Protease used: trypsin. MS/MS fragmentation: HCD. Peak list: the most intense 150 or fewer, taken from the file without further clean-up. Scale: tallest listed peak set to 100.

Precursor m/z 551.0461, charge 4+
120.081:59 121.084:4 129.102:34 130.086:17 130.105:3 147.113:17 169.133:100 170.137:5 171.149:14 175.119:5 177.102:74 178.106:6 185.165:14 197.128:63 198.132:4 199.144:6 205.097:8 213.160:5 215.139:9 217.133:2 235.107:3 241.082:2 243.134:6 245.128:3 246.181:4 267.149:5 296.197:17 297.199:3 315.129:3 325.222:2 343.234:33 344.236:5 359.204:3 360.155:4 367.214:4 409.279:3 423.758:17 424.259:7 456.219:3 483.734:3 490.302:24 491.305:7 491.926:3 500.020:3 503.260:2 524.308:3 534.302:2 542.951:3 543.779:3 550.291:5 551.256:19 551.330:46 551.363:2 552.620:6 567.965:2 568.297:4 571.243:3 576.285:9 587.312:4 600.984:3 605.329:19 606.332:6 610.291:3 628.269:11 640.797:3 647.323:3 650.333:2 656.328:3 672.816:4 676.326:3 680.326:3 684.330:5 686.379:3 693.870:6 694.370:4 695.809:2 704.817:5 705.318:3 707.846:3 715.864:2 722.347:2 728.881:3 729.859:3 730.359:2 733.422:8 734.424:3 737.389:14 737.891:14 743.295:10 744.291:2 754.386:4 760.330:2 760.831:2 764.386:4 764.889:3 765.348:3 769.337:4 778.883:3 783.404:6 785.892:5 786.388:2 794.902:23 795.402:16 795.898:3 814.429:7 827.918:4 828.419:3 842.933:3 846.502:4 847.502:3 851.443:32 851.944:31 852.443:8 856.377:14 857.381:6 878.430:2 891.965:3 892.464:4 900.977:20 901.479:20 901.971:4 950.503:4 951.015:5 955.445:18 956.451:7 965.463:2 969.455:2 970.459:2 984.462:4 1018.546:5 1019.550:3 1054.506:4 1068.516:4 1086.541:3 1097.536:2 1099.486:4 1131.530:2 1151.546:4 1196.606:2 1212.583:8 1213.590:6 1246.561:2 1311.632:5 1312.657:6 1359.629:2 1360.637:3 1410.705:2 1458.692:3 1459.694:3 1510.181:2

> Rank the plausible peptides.
GFPVVLDSPRDGN[Deamidated]LKDFPVK (very strong)

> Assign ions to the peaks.
m/z 147.113: y1
m/z 246.181: y2
m/z 343.234: y3
m/z 490.302: y4
m/z 605.329: y5
m/z 733.422: y6
m/z 367.214: y6 2+
m/z 846.502: y7
m/z 423.758: y7 2+
m/z 1018.546: y9
m/z 693.870: y12 2+
m/z 737.389: y13 2+
m/z 491.926: y13 3+
m/z 794.902: y14 2+
m/z 851.443: y15 2+
m/z 567.965: y15 3+
m/z 900.977: y16 2+
m/z 600.984: y16 3+
m/z 950.503: y17 2+
m/z 500.020: y18 4+
m/z 205.097: b2
m/z 129.102: y1-H2O
m/z 130.086: y1-NH3
m/z 325.222: y3-H2O
m/z 728.881: y13-NH3 2+
m/z 785.892: y14-H2O 2+
m/z 842.933: y15-NH3 2+
m/z 891.965: y16-H2O 2+
m/z 892.464: y16-NH3 2+
m/z 177.102: a2
m/z 169.133: internal-PV-CO
m/z 171.149: internal-VV-CO
m/z 185.165: internal-VL-CO
m/z 197.128: internal-PV
m/z 199.144: internal-VV
m/z 213.160: internal-VL
m/z 217.133: internal-FP-CO
m/z 245.128: internal-FP
m/z 296.197: internal-PVV
m/z 360.155: internal-DFP
m/z 409.279: internal-PVVL
m/z 456.219: internal-DSPR
m/z 524.308: internal-PVVLD
m/z 120.081: Imm-F
m/z 121.084: Imm-F 13C
m/z 130.105: y1-H2O 13C
m/z 170.137: internal-PV-CO 13C
m/z 178.106: a2 13C
m/z 198.132: internal-PV 13C
m/z 297.199: internal-PVV 13C
m/z 344.236: y3 13C
m/z 424.259: y7 2+ 13C
m/z 491.305: y4 13C
m/z 568.297: y15 3+ 13C
m/z 606.332: y5 13C
m/z 694.370: y12 2+ 13C
m/z 734.424: y6 13C
m/z 737.891: y13 2+ 13C
m/z 786.388: y14-H2O 2+ 13C
m/z 795.402: y14 2+ 13C
m/z 795.898: y14 2+ 13C2
m/z 847.502: y7 13C
m/z 851.944: y15 2+ 13C
m/z 852.443: y15 2+ 13C2
m/z 901.479: y16 2+ 13C
m/z 1019.550: y9 13C